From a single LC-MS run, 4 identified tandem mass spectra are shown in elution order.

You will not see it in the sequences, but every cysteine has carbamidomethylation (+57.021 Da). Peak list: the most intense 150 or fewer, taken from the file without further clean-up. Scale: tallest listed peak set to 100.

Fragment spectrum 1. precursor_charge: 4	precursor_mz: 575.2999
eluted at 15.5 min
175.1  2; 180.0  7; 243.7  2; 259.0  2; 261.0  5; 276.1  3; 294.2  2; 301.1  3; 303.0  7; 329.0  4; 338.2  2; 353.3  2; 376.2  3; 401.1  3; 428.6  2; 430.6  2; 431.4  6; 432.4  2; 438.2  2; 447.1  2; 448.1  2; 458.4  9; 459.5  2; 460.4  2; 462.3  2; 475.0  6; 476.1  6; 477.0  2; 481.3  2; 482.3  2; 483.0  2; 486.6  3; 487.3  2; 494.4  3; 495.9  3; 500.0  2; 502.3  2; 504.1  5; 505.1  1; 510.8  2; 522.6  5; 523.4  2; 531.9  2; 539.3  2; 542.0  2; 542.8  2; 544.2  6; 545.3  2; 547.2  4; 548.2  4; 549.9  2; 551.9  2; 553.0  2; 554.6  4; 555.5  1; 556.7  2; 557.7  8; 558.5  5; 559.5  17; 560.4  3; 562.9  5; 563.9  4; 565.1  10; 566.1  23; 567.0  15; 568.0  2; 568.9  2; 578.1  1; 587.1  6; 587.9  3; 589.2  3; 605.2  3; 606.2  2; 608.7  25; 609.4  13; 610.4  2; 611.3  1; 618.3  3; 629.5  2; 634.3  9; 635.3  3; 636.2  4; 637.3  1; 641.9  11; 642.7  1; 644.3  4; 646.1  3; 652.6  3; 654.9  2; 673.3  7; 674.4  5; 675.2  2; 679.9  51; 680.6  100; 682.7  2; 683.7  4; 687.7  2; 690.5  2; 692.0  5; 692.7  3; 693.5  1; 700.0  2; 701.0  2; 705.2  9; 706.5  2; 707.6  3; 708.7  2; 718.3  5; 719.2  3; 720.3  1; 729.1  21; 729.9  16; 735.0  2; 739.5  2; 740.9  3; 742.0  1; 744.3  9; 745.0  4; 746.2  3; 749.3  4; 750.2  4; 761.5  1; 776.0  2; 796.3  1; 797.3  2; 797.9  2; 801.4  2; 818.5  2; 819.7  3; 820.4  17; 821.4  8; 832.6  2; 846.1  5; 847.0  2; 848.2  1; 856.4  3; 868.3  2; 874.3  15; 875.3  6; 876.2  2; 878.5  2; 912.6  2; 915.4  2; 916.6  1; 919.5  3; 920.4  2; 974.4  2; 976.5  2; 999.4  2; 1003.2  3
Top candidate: IM(+15.99)DVLGRPIDEAGPIASDEKR
Est. probability: 0.99
Not ruled out: none
Fragment annotation:
m/z 679.9: y19+++
m/z 608.7: y17+++
m/z 729.1: y20+++
m/z 641.9: y18+++
m/z 565.1: y16-H2O+++
m/z 458.4: y8++
m/z 705.2: y6+
m/z 634.3: y5+
m/z 303.0: y2+
m/z 261.0: b2+
m/z 547.2: y4+
m/z 376.2: b3+
m/z 635.3: y5+ isotope
m/z 915.4: y8+
m/z 175.1: y1+
m/z 916.6: y8+ isotope

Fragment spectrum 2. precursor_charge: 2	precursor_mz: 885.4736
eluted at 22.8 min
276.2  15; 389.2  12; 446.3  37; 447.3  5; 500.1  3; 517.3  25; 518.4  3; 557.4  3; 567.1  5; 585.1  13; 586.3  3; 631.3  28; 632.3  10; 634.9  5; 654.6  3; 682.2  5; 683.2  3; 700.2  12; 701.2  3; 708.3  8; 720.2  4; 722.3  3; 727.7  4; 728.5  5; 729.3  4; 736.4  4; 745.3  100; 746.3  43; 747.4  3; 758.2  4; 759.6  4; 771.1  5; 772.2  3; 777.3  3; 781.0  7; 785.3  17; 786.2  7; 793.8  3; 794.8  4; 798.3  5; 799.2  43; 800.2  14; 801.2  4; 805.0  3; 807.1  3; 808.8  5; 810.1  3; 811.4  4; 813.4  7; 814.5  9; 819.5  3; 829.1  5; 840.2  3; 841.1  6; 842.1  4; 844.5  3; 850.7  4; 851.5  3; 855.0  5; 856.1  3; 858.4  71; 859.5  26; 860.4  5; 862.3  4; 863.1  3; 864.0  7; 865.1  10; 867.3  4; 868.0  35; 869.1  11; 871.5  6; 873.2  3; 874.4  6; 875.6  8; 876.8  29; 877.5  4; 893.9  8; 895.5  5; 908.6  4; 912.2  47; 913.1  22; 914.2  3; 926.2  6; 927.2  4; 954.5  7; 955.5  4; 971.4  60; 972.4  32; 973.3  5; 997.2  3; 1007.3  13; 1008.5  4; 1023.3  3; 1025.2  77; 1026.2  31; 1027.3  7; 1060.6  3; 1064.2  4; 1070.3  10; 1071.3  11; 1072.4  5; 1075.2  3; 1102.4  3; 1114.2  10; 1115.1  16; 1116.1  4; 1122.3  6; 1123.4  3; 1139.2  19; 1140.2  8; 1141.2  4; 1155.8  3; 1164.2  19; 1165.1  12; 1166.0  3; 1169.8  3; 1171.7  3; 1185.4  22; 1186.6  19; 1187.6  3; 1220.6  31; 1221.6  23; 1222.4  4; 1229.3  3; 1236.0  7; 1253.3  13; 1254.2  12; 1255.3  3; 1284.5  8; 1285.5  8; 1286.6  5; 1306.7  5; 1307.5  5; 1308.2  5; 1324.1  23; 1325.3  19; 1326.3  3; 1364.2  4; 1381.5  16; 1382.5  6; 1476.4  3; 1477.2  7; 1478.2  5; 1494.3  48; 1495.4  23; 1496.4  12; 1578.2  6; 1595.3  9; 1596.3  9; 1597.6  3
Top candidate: AEVGEVDVLINNAGITR
Est. probability: 0.99
Not ruled out: none
Fragment annotation:
m/z 745.3: y7+
m/z 1025.2: b10+
m/z 858.4: y8+
m/z 971.4: y9+
m/z 912.2: b9+
m/z 799.2: b8+
m/z 746.3: y7+ isotope
m/z 446.3: y4+
m/z 972.4: y9+ isotope
m/z 1026.2: b10+ isotope
m/z 631.3: y6+
m/z 859.5: y8+ isotope
m/z 517.3: y5+
m/z 1185.4: y11+
m/z 913.1: b9+ isotope
m/z 1186.6: y11+ isotope
m/z 785.3: y15++
m/z 1381.5: b14+
m/z 276.2: y2+
m/z 800.2: b8+ isotope
m/z 585.1: b6+
m/z 1007.3: b10-H2O+
m/z 1253.3: b12+
m/z 700.2: b7+
m/z 389.2: y3+
m/z 1254.2: b12+ isotope
m/z 1070.3: y10+
m/z 632.3: y6+ isotope
m/z 1284.5: y12+
m/z 1285.5: y12+ isotope
m/z 1382.5: b14+ isotope
m/z 682.2: b7-H2O+
m/z 447.3: y4+ isotope
m/z 567.1: b6-H2O+
m/z 701.2: b7+ isotope
m/z 518.4: y5+ isotope
m/z 500.1: y5-NH3+
m/z 586.3: b6+ isotope

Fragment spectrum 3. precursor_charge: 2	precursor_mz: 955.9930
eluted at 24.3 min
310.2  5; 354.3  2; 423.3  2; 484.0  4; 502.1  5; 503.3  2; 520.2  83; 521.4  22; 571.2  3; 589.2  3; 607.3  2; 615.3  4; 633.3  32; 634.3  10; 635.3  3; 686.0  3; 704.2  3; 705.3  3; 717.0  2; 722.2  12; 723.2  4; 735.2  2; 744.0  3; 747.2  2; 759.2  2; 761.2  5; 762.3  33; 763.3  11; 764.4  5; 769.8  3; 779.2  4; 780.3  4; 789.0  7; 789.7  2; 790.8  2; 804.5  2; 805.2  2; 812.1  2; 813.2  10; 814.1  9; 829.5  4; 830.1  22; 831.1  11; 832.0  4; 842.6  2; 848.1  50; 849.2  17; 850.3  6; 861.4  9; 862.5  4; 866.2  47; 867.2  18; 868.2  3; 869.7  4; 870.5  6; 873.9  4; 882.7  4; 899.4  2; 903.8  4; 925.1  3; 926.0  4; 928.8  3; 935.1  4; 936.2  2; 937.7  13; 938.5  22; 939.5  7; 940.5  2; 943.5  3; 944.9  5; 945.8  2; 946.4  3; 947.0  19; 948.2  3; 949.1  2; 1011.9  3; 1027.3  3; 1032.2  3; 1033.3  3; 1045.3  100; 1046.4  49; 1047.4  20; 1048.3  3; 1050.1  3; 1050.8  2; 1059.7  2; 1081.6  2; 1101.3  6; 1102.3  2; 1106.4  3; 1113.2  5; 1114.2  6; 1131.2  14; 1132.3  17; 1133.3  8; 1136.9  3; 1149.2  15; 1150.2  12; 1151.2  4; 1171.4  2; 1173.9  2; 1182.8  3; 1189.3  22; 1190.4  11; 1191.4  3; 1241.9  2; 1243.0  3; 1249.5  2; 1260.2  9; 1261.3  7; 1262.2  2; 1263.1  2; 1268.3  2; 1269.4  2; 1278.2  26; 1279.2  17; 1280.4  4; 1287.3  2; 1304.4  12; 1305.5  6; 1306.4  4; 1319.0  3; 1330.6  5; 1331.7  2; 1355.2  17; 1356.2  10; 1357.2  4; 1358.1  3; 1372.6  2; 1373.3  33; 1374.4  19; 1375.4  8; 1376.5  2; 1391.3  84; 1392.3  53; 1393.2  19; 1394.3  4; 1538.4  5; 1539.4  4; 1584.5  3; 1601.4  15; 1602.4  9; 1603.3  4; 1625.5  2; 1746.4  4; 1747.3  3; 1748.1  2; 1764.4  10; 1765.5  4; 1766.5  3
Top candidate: ATLSFSDGSPSVELPIYK
Est. probability: 0.99
Not ruled out: none
Fragment annotation:
m/z 1045.3: y9+
m/z 1391.3: y13+ or b14+
m/z 520.2: y4+ or b5+
m/z 848.1: b9-H2O+
m/z 1046.4: y9+ isotope
m/z 866.2: b9+
m/z 1373.3: b14-H2O+
m/z 762.3: y6+
m/z 633.3: y5+
m/z 1278.2: b13+
m/z 1189.3: y11+
m/z 1374.4: b14-H2O+ isotope
m/z 947.0: prec-H2O++
m/z 867.2: b9+ isotope
m/z 849.2: b9-H2O+ isotope
m/z 1132.3: y10+
m/z 1279.2: b13+ isotope
m/z 1601.4: b16+
m/z 1149.2: b12+
m/z 1131.2: b12-H2O+
m/z 1304.4: y12+
m/z 722.2: b7+
m/z 1150.2: b12+ isotope
m/z 1190.4: y11+ isotope
m/z 763.3: y6+ isotope
m/z 634.3: y5+ isotope
m/z 1764.4: b17+
m/z 813.2: y15++
m/z 1602.4: b16+ isotope
m/z 861.4: y7+
m/z 1260.2: b13-H2O+
m/z 1133.3: y10+ isotope
m/z 1261.3: b13-H2O+ isotope
m/z 1305.5: y12+ isotope
m/z 761.2: b8-H2O+
m/z 1765.5: b17+ isotope
m/z 723.2: b7+ isotope
m/z 862.5: y7+ isotope
m/z 779.2: b8+
m/z 704.2: b7-H2O+
m/z 1032.2: b11-H2O+
m/z 1033.3: b11-H2O+ isotope
m/z 1027.3: y9-H2O+
m/z 1171.4: y11-H2O+
m/z 1625.5: y15+

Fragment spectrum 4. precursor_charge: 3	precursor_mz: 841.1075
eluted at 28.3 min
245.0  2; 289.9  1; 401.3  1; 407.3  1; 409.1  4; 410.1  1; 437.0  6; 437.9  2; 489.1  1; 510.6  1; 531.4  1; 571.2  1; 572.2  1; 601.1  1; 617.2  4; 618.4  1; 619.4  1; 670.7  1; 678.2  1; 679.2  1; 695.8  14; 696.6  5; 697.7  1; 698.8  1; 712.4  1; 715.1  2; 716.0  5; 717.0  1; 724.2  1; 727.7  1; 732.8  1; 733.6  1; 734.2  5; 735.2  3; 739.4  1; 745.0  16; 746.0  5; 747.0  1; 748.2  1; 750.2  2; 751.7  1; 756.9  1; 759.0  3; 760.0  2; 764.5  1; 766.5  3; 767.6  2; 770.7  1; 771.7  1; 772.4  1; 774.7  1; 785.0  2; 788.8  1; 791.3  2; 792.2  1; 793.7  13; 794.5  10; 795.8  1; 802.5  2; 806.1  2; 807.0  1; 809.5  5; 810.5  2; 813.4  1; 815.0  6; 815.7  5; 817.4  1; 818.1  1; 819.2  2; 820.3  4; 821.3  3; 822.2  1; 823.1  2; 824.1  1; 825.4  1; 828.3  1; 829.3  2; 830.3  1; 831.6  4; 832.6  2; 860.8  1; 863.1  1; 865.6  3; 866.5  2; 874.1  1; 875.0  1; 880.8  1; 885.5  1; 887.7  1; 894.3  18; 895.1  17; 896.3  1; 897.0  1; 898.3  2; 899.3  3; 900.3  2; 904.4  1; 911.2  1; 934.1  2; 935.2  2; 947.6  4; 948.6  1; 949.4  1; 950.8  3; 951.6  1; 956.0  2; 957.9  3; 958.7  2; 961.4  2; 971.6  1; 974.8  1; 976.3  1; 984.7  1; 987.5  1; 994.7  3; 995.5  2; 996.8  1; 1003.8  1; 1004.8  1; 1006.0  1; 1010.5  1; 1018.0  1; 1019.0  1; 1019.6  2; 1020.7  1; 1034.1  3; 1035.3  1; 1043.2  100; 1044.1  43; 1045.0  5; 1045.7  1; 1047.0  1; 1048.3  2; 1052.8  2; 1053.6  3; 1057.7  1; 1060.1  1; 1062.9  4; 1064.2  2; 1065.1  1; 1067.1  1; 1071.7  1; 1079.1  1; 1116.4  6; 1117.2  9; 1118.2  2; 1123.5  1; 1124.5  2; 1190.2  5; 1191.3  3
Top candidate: AAFFPSIGLTSNVGTASGALHDLFK
Est. probability: 0.90
Not ruled out: none
Fragment annotation:
m/z 1043.2: y21++
m/z 894.3: y18++
m/z 745.0: y22+++
m/z 695.8: y21+++
m/z 793.7: y23+++
m/z 809.5: y16++
m/z 1190.2: y23++
m/z 994.7: y20++

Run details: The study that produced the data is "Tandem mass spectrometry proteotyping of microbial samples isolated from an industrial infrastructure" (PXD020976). Cell pellets lysed in LDS buffer with bead-beating, short SDS-PAGE migration, in-gel trypsin digestion, nanoLC C18 gradient, LTQ-Orbitrap XL MS/MS. Digested with trypsin. Expect fragment mass errors of up to 0.5 m/z.